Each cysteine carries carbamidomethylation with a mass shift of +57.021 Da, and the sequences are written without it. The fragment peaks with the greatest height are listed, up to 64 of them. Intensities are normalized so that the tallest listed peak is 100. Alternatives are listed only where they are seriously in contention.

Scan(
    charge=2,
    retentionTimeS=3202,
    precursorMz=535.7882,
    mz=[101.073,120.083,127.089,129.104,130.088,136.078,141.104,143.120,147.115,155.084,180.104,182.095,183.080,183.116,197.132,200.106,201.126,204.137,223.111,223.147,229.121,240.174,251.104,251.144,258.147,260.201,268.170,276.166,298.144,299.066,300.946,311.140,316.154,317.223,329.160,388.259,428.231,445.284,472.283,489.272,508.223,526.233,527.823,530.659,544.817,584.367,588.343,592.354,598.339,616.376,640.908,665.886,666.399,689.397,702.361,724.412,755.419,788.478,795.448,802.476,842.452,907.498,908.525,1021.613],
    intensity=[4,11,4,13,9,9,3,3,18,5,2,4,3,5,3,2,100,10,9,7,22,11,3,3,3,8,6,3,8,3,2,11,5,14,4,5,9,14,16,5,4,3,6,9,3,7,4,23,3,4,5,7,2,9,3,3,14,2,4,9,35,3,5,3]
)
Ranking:
#1 DLSYFGALGK 0.99
Mass error: +16.3 ppm; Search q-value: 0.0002
Assignments:
147.12 → y_1
204.14 → y_2
317.22 → y_3
388.26 → y_4
445.28 → y_5
223.15 → y_5^2
592.35 → y_6
755.42 → y_7
842.45 → y_8
229.12 → b_2
316.15 → b_3
129.10 → y_1-H2O
130.09 → y_1-NH3
298.14 → b_3-H2O
201.13 → a_2
223.11 → SY-CO internal
251.10 → SY internal
120.08 → immonium F
136.08 → immonium Y

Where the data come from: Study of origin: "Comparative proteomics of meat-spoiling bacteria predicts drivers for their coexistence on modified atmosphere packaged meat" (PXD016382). Conditions of this sample: material: bacterial cells; medium: meat simulation medium; time: exponential growth phase. Proteins were proteolysed with trypsin. Data were collected with HCD fragmentation on Q Exactive HF-X.